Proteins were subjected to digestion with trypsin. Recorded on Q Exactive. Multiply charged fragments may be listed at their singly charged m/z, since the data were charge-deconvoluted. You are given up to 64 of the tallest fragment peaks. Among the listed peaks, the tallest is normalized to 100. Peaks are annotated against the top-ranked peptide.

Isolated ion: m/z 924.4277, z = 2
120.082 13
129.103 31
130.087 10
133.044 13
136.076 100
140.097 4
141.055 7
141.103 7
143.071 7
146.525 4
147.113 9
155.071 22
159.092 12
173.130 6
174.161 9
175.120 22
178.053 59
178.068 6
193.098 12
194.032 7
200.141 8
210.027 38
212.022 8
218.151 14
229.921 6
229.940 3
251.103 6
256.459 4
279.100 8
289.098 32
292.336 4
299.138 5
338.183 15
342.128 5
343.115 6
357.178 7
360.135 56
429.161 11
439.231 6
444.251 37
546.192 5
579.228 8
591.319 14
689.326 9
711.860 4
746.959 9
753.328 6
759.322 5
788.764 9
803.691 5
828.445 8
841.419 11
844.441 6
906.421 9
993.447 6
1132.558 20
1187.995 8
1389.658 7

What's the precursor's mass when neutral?
It comes to 1846.841 Da, via (m/z − 1.00728) × 2.

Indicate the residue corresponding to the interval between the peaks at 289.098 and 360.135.
The distance between the peaks is 71.037, which fits the residue mass of alanine (A), 71.037.

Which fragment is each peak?
- 147.113: y1 +K
- 218.151: y2 +A
- 444.251: y4 +PE
- 591.319: y5 +F
- 1132.558: y10
- 1389.658: y13 +GEA
- 289.098: b2 +C[+57.0215]Q
- 360.135: b3 +A
- 129.103: y1-H2O
- 130.087: y1-NH3
- 200.141: y2-H2O
- 342.128: b3-H2O
- 133.044: a1
- 357.178: int. AVGE
- 429.161: int. PSED
- 120.082: imm. F

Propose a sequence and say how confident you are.
1. C[+57.0215]QAVGEAPSEDLFPEAK [firm]